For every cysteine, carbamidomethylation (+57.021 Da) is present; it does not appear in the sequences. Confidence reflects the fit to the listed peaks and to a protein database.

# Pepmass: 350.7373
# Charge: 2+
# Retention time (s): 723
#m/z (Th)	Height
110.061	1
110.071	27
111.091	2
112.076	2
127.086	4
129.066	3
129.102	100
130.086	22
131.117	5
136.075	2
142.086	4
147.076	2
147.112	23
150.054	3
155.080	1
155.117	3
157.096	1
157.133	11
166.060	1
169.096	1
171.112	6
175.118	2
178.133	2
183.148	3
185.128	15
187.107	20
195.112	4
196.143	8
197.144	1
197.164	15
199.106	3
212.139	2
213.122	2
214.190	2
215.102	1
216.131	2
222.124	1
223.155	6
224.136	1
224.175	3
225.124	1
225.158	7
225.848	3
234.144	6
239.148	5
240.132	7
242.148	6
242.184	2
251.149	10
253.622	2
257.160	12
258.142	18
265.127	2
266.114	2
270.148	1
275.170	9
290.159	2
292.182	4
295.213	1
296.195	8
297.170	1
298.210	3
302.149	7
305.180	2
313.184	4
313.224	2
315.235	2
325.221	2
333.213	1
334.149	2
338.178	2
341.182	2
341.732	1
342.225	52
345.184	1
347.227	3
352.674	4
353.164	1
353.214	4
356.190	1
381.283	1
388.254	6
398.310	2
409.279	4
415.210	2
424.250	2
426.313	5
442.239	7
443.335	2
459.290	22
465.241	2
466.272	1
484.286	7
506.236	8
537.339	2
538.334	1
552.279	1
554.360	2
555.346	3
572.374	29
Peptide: KIAAGIK, probable
Modified residues: none | Formula: C32H61N9O8 | Explained intensity: 48% | Cleavages seen: 4 of 6 | Source protein: E3 ubiquitin-protein ligase UBR4 (UBR4, Q5T4S7) | Protein positions: 4664-4670 | Species: Homo sapiens | Order taken from the database: A4-I6
Fragment matches:
y1	147.112
y4	388.254
y5	459.290
y6	572.374
b2	242.184
b3	313.224
b6	554.360
y1-H2O	129.102
y1-NH3	130.086
y6-NH3	555.346
b2-H2O	224.175
b2-NH3	225.158
b3-H2O	295.213
b3-NH3	296.195
b5-NH3	424.250
b5-H2O^2+	212.139
b6-NH3	537.339
a2	214.190
p-H2O^2+	341.732
p-NH3^2+	342.225
AGI internal	242.148
IAAG internal	313.184

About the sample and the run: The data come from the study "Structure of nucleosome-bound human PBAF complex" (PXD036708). Source species: Homo sapiens. Digestion was done with trypsin. Setup: Q Exactive, HCD.